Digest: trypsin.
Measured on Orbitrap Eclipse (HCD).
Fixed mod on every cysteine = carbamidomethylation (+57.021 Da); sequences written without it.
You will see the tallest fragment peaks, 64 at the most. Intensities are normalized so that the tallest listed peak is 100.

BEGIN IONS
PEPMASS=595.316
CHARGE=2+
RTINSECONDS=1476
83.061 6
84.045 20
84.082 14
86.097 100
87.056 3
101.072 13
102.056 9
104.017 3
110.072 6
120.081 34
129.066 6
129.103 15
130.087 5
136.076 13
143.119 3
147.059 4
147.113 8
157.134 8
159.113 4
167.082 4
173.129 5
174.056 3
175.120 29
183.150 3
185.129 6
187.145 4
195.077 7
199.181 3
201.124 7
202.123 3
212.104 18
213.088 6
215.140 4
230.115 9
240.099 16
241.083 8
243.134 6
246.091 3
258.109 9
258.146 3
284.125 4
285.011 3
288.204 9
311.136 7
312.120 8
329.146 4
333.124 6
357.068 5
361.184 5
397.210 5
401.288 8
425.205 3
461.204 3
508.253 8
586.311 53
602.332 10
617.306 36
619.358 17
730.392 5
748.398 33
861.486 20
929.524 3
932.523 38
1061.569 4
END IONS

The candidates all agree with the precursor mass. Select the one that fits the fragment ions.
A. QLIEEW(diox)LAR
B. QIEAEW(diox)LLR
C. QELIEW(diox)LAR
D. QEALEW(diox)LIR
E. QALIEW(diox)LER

Answer: D

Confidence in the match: 0.90
Labelled peaks: Imm-L/I (86.097) | precursor-18(2+) (586.311) | y7 (932.523) | y5 (748.398) | y1 (175.120) | y6 (861.486) | Imm-E-18 (84.045) | y4 (619.358) | b2-18 (240.099) | a1 (101.072) | y4-17 (602.332) | Imm-E (102.056) | y2 (288.204) | b2 (258.109) | a2 (230.115) | b2-17 (241.083) | internal-AL-28 (157.134) | b3-17 (312.120) | y3 (401.288) | b3-18 (311.136) | internal-AL (185.129) | internal-LE (243.134) | y5-18 (730.392) | y8 (1061.569) | internal-LE-28 (215.140) | b3 (329.146) | internal-LEW(diox) (461.204) | b4-17 (425.205)